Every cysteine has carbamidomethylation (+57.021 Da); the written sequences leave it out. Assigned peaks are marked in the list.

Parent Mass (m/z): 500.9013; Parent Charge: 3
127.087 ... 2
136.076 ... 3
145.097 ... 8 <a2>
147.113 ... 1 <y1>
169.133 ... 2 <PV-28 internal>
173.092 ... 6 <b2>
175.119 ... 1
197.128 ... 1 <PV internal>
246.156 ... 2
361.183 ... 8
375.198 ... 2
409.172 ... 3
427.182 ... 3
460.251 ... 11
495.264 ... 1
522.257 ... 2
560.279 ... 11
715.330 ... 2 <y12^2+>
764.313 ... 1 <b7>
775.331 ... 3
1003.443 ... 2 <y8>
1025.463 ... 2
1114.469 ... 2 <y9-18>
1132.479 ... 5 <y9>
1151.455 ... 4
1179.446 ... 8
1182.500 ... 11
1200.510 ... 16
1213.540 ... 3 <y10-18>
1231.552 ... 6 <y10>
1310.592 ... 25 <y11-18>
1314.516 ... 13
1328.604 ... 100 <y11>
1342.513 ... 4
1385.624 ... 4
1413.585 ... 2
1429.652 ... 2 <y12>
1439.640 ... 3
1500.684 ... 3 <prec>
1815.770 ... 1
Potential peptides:
1. ATPVELDFSQVEK plus a calcium ion in place of two protons (+37.947 Da), site not determined	fairly confident

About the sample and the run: Protease for the digest: trypsin. The instrument in this experiment was Orbitrap Fusion Lumos. The software merged each recognised isotope cluster into one peak at charge 1.